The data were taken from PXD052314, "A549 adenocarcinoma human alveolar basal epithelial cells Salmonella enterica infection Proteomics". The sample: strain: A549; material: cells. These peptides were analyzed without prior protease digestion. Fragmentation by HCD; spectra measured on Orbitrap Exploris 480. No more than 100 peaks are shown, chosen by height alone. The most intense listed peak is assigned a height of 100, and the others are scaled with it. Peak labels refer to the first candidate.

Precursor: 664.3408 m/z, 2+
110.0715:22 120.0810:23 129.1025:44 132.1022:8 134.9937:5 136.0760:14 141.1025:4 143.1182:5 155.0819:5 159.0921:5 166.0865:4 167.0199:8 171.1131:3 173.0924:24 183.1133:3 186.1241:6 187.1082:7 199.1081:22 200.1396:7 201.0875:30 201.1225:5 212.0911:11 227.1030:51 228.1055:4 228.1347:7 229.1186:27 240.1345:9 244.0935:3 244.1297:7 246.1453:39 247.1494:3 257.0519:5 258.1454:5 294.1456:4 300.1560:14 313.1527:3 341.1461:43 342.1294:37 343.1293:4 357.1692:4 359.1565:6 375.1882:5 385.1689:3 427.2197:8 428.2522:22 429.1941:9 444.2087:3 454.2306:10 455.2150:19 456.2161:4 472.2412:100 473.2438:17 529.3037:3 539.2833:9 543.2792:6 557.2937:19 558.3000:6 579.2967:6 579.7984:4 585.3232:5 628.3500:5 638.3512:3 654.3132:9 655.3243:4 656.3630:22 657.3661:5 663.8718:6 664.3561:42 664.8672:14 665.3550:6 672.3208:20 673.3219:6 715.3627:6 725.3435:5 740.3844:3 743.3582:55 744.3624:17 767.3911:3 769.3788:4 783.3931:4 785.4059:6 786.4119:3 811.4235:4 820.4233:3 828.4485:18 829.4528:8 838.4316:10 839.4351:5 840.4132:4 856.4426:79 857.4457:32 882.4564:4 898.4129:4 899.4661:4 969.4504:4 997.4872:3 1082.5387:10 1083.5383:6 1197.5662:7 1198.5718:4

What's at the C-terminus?
Residue: leucine or isoleucine (L/I).

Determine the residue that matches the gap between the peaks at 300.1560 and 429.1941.
Observed difference: 129.0381. Matching residue: glutamate (E). Residue mass: 129.0426.

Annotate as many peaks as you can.
132.1022 y1 +L; 246.1453 y2 +N; 375.1882 y3 +E; 472.2412 y4 +P; 585.3232 y5 +I; 656.3630 y6 +A; 201.0875 b2 +AE; 300.1560 b3 +V; 429.1941 b4 +E; 557.2937 b5 +K; 672.3208 b6 +D; 743.3582 b7 +A; 856.4426 b8 +I; 1082.5387 b10 +PE; 228.1347 y2-H2O; 229.1186 y2-NH3; 454.2306 y4-H2O; 455.2150 y4-NH3; 638.3512 y6-H2O; 882.4564 y8-NH3; 539.2833 b5-H2O; 654.3132 b6-H2O; 725.3435 b7-H2O; 838.4316 b8-H2O; 173.0924 a2; 715.3627 a7; 828.4485 a8; 199.1081 internal-PE-CO; 227.1030 internal-PE; 240.1345 internal-EK-H2O; 244.0935 internal-EN; 244.1297 internal-KD; 258.1454 internal-EK; 341.1461 internal-PEN; 428.2522 internal-KDAI; 444.2087 internal-EKDA; 228.1055 internal-PE+i; 247.1494 y2+i; 456.2161 y4-NH3+i; 473.2438 y4+i; 558.3000 b5+i; 657.3661 y6+i; 673.3219 b6+i; 744.3624 b7+i; 829.4528 a8+i; 839.4351 b8-H2O+i; 857.4457 b8+i; 1083.5383 b10+i

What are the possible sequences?
AEVEKDAIPENL, near certain, 99%

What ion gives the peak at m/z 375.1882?
What appears at m/z 375.1882 is y3, namely the last 3 residues (ENL), charge 1+.

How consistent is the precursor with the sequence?
The deviation from the calculated m/z of 664.3406 is +0.3 ppm.